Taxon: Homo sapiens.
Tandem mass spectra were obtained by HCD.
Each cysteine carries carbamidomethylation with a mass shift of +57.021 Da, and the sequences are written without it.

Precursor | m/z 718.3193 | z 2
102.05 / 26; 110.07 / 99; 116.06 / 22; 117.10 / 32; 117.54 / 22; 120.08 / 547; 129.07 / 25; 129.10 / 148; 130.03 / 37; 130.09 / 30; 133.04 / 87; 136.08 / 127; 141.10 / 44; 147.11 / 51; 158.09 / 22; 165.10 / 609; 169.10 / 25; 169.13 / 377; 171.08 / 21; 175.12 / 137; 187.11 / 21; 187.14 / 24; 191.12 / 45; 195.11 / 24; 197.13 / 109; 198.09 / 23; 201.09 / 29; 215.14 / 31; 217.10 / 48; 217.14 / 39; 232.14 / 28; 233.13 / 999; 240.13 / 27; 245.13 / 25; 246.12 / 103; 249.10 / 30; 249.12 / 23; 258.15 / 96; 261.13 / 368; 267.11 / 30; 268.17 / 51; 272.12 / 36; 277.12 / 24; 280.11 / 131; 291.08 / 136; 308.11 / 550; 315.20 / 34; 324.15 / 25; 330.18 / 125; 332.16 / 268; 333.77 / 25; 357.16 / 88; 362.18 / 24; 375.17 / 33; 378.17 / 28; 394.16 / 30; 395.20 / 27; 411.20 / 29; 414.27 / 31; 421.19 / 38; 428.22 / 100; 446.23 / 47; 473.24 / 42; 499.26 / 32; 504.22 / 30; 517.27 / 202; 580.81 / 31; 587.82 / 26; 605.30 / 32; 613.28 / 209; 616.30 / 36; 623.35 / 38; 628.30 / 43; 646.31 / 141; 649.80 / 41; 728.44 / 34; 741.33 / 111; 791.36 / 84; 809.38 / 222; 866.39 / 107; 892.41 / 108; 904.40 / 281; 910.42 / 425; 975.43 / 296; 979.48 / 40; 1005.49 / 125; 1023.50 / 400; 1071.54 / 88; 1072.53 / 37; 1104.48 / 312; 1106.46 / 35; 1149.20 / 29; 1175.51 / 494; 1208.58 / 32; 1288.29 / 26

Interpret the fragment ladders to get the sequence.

Taking the precursor at m/z 718.3193 with its charge of 2+, we get a neutral mass of 1434.624 Da.

y fragments, read from the C-terminus, starting with one water and one proton (19.018):
y1 175.12: +156.10 = R
y2 232.14: +57.02 = G
y3 395.20: +163.06 = Y
y5 613.28: +218.08 = perhaps A + M(+15.99), or M + S (order unknown)
y6 741.33: +128.05 = Q
y7 904.40: +163.07 = Y
y8 975.43: +71.03 = A
y9 1104.48: +129.05 = E
y10 1175.51: +71.03 = A
From: last y ion; to: whole peptide (MH+); difference: 260.12 = perhaps L/I + M(+15.99), or P + Y (order unknown)

b ions read from the N-terminal end; the starting point is a proton (1.007):
b2 261.13: +260.12 = perhaps L/I + M(+15.99), or P + Y (order unknown)
b3 332.16: +71.03 = A

Putting the steps together: {260.12}AEAYQ{218.08}YGR. This is not a full sequence.

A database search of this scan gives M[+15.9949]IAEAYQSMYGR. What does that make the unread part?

Gap 260.12 -> M[+15.9949]I (260.119)
Gap 218.08 -> SM (218.073)
Its calculated mass is 1434.627 Da, and the precursor gives 1434.624.

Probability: 99%
Ions assigned: 102.05 is E immonium | 136.08 is Y immonium | 158.09 is y1-17 | 175.12 is y1 | 197.13 is b2-64 | 232.14 is y2 | 233.13 is a2 | 261.13 is b2 | 268.17 is b3-64 | 272.12 is int(AEA) | 332.16 is b3 | 378.17 is y3-17 | 395.20 is y3 | 613.28 is y5 | 741.33 is y6 | 904.40 is y7 | 975.43 is y8 | 1104.48 is y9 | 1175.51 is y10